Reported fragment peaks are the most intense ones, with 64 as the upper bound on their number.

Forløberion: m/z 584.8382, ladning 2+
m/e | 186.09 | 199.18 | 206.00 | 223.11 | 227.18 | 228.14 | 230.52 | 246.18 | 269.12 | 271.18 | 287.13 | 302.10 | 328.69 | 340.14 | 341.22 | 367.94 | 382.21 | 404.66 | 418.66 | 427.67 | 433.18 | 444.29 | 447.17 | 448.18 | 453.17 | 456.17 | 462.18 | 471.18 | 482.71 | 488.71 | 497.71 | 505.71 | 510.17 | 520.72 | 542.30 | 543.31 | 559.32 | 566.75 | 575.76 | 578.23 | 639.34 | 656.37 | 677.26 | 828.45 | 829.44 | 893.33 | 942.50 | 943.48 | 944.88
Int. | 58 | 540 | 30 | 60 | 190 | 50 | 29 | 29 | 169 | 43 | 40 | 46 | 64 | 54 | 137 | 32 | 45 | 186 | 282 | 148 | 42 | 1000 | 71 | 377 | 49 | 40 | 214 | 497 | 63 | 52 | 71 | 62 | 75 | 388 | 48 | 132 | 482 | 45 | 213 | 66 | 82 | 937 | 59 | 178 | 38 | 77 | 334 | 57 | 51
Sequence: LLNATPN[Deamidated]GVIR - 0.99
Chemical formula: C51H89N15O16 | Calculated mass: 1167.6612 Da | Precursor mass error: +0.6 ppm | Matched intensity: 52% | Cleavages seen: 5 of 10 | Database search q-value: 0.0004 | Residues whose order the peaks leave open: A4-T5, G8-R11
Fragment assignments:
internal NA	186.09
a2	199.18
b2	227.18
internal LN	228.14
internal NAT-H2O	269.12
y2-NH3	271.18
internal NAT	287.13
y6 2+	328.69
b3	341.22
y4	444.29
y5-NH3	542.30
y5	559.32
y6-NH3	639.34
y6	656.37
y9	942.50

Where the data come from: Urea denaturation, TCEP reduction, chloroacetamide alkylation, LysC and trypsin digestion, C18 stage-tip desalting; nanoLC (C18, 120 min gradient) on Q Exactive, DDA, HCD. Sample conditions: organism: Escherichia coli prey with Bdellovibrio bacteriovorus predator; strain: B. bacteriovorus HD100 Δbd0875 on E. coli S17-1; material: empty bdelloplasts enriched by Percoll gradient; genotype: predator deletion of bd0875 (MIDAS adhesin). Digestion protease: trypsin. Measured on Q Exactive (HCD).